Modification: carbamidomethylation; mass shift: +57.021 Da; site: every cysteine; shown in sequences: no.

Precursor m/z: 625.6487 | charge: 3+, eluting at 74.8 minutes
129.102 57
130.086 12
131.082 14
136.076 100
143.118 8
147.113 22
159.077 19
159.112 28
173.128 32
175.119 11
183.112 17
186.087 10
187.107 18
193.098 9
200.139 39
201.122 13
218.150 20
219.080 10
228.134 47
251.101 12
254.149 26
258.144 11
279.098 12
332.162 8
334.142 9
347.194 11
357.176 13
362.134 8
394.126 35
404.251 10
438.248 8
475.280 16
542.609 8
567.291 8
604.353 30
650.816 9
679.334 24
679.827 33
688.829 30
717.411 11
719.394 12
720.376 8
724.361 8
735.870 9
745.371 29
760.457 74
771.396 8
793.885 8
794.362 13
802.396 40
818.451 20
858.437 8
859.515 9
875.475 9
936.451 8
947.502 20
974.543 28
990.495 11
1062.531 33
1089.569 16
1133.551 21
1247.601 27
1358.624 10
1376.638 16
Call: ASINLENADETIEKEAK
Confidence: confident, 99%
Mods: none
Precursor mass error: -1.4 ppm
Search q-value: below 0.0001
Protein match: YbbR-like domain-containing protein (BATR1942_19535, A0ABN3ZH51)
Species: Bacillus atrophaeus
Stretches of unproven order: A1-S2, I12-E13
Explained peaks:
147.11  y1
218.15  y2
347.19  y3
475.28  y4
717.41  y6
818.45  y7
947.50  y8
1062.53  y9
1133.55  y10
567.29  y10++
1247.60  y11
1376.64  y12
688.83  y12++
745.37  y13++
802.40  y14++
159.08  b2
129.10  y1-H2O
130.09  y1-NH3
200.14  y2-H2O
201.12  y2-NH3
1358.62  y12-H2O
679.83  y12-H2O++
793.89  y14-NH3++
254.15  b3-H2O
724.36  b7-H2O
131.08  a2
357.18  internal NLE

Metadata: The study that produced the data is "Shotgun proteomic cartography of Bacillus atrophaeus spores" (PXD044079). This one is from Bacillus atrophaeus ATCC 9372. Sample conditions: strain: ATCC 9372; material: spores; extract: SDS-PAGE single band, trypsin digest. Digestion enzyme: trypsin. Recorded on Q Exactive HF.